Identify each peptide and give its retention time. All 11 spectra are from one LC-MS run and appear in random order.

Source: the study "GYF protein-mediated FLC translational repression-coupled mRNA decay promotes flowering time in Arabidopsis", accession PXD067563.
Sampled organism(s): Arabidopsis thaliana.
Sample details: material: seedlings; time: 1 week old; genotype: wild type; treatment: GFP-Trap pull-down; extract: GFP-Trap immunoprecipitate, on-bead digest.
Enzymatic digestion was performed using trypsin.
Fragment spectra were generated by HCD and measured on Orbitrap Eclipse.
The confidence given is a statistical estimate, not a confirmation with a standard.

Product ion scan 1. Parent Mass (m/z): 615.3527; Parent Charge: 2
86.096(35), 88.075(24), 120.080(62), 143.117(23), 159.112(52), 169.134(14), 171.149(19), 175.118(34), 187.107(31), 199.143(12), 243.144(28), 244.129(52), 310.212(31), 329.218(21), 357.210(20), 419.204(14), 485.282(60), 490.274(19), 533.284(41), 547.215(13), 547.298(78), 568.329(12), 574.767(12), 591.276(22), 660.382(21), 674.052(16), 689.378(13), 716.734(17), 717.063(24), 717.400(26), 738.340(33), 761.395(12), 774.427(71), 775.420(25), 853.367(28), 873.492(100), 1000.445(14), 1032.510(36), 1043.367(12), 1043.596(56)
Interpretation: SVGIVNIGPAFR, 99%
Annotation:
873.492 → y8
547.298 → y5
774.427 → y7
120.080 → Imm-F
485.282 → y9-NH3^2+
1043.596 → y10
159.112 → a2
244.129 → b3
86.096 → Imm-L/I
175.118 → y1
187.107 → b2
329.218 → a4
660.382 → y6
357.210 → b4
490.274 → y4
tR = 56.9 min

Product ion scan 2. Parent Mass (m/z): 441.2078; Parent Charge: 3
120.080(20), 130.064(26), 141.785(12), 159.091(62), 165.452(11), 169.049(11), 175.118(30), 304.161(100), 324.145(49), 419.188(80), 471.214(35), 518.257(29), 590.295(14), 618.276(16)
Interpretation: WHFFWVDER, 99%
Annotation:
304.161 → y2
419.188 → y3
159.091 → Imm-W
324.145 → b2
471.214 → b3
175.118 → y1
518.257 → y4
120.080 → Imm-F
618.276 → b4
tR = 66.1 min

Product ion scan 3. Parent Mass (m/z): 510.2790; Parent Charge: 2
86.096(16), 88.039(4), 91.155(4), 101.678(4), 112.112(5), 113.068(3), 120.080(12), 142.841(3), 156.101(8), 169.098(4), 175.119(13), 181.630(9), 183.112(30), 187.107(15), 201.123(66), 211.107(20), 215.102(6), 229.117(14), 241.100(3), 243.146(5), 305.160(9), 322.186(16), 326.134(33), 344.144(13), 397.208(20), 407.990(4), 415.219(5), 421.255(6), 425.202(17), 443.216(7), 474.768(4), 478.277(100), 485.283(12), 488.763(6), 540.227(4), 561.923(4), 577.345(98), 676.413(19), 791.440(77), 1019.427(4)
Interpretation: EVDVVGVFR, 99%
Annotation:
478.277 → y4
577.345 → y5
791.440 → y7
201.123 → a2
326.134 → b3-H2O
211.107 → b2-H2O
676.413 → y6
425.202 → b4-H2O
322.186 → y2
187.107 → int. VD-CO
229.117 → b2
175.119 → y1
344.144 → b3
120.080 → Imm-F
305.160 → y2-NH3
443.216 → b4
421.255 → y3
215.102 → int. VD
415.219 → a4
88.039 → Imm-D
tR = 50.3 min

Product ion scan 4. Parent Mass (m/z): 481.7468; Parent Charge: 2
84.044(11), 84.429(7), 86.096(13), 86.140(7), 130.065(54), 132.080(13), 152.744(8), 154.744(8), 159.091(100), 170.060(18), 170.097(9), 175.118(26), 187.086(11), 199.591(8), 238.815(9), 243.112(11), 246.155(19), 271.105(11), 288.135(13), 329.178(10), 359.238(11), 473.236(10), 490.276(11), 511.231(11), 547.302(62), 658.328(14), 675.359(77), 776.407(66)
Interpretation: WTQGMIAR, 99%
Annotation:
159.091 → Imm-W
675.359 → y6
776.407 → y7
547.302 → y5
175.118 → y1
246.155 → y2
658.328 → y6-NH3
86.096 → Imm-L/I
288.135 → b2
84.044 → Imm-Q-NH3
359.238 → y3
490.276 → y4
473.236 → parent-NH3^2+
tR = 29.1 min

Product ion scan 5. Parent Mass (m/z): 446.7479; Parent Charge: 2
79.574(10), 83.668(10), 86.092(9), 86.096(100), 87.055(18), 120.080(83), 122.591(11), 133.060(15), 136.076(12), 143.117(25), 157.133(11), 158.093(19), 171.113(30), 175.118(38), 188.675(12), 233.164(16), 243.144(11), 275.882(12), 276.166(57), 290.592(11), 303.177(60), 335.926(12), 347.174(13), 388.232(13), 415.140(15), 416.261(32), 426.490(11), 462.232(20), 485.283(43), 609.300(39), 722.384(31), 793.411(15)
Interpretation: VAIFADTR, 99%
Annotation:
86.096 → Imm-L/I
120.080 → Imm-F
276.166 → y2
609.300 → y5
175.118 → y1
722.384 → y6
171.113 → b2
143.117 → a2
462.232 → y4
158.093 → y1-NH3
793.411 → y7
tR = 33.6 min

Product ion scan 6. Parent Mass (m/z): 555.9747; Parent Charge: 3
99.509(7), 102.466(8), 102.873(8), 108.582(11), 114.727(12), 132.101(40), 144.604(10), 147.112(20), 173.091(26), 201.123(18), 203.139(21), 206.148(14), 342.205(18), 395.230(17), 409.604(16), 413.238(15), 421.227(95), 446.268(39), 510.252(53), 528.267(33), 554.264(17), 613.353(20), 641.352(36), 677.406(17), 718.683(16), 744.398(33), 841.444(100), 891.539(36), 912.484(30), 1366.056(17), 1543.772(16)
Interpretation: EGIIDLLAPGTYYLK, 99%
Annotation:
841.444 → y7
421.227 → y7^2+
510.252 → b5-H2O
641.352 → b6
528.267 → b5
744.398 → y6
912.484 → y8
613.353 → a6
147.112 → y1
342.205 → int. IID
395.230 → b4-H2O
413.238 → b4
tR = 79.6 min

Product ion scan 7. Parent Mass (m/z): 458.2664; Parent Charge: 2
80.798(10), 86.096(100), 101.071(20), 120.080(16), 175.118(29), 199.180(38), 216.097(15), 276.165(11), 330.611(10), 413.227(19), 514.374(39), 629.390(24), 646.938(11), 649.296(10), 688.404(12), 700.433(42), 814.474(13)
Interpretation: TNADLLIR, 99%
Annotation:
86.096 → Imm-L/I
700.433 → y6
514.374 → y4
175.118 → y1
629.390 → y5
216.097 → b2
814.474 → y7
tR = 34.4 min

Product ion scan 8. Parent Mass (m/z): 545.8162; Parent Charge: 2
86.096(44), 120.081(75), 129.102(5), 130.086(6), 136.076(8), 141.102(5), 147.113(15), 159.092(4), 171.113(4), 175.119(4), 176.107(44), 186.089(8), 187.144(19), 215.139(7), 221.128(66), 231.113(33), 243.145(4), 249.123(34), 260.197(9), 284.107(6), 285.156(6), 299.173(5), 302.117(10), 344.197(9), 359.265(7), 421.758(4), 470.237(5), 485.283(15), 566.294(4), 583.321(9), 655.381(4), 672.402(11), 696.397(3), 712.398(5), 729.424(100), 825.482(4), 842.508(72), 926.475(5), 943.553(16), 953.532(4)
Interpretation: FTLGQGQVIK, 99%
Annotation:
729.424 → y7
120.081 → Imm-F
842.508 → y8
221.128 → a2
86.096 → Imm-L/I
249.123 → b2
231.113 → b2-H2O
187.144 → int. TL-CO
943.553 → y9
147.113 → y1
672.402 → y6
260.197 → y2
344.197 → b3-H2O
186.089 → int. GQ
215.139 → int. TL
359.265 → y3
285.156 → int. GQV
130.086 → y1-NH3
712.398 → y7-NH3
129.102 → y1-H2O
299.173 → int. LGQ
421.758 → y8^2+
825.482 → y8-NH3
171.113 → int. LG
655.381 → y6-NH3
tR = 40.6 min

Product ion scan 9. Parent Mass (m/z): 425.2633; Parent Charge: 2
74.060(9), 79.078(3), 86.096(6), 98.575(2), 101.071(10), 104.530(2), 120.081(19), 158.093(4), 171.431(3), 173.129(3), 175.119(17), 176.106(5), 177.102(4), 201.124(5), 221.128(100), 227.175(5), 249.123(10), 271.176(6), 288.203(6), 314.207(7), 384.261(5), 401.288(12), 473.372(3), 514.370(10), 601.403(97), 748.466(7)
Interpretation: TFSILLR, 99%
Annotation:
221.128 → a2
601.403 → y5
120.081 → Imm-F
175.119 → y1
401.288 → y3
514.370 → y4
249.123 → b2
74.060 → a1
314.207 → int. SIL
748.466 → y6
86.096 → Imm-L/I
271.176 → y2-NH3
288.203 → y2
384.261 → y3-NH3
201.124 → int. SI
227.175 → int. IL
158.093 → y1-NH3
173.129 → int. SI-CO
tR = 53.9 min

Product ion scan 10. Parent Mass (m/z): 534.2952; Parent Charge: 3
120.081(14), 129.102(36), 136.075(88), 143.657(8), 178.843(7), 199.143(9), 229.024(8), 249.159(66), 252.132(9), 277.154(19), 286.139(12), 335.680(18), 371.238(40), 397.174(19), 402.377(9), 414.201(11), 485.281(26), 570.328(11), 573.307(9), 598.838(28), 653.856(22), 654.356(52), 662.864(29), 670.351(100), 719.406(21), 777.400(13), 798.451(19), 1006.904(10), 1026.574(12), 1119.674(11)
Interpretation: YLQGLDIKPSDVPR, 99%
Annotation:
670.351 → y6
136.075 → Imm-Y
249.159 → a2
654.356 → y12-NH3^2+
371.238 → y3
662.864 → y12^2+
598.838 → y11^2+
653.856 → y12-H2O^2+
719.406 → y13^2+
798.451 → y7
277.154 → b2
335.680 → y6^2+
286.139 → int. GLD
1026.574 → y9
570.328 → y10^2+
414.201 → int. QGLD
573.307 → y5
tR = 47.2 min

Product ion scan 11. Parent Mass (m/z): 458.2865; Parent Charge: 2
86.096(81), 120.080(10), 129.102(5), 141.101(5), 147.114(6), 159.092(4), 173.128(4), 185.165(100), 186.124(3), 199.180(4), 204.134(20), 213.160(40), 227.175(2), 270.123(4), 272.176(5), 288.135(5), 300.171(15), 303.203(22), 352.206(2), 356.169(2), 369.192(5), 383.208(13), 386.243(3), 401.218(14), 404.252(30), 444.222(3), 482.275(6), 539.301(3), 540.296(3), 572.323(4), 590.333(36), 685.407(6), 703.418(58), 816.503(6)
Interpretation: VIIWTVGK, 99%
Annotation:
185.165 → a2
86.096 → Imm-L/I
703.418 → y6
213.160 → b2
590.333 → y5
404.252 → y4
303.203 → y3
204.134 → y2
300.171 → int. IW
401.218 → int. IWT
383.208 → int. IWT-H2O
685.407 → y6-H2O
147.114 → y1
816.503 → y7
129.102 → y1-H2O
288.135 → int. WT
272.176 → int. IW-CO
572.323 → y5-H2O
199.180 → int. II-CO
270.123 → int. WT-H2O
159.092 → Imm-W
186.124 → y2-H2O
386.243 → y4-H2O
227.175 → int. II
352.206 → y6^2+
tR = 47.8 min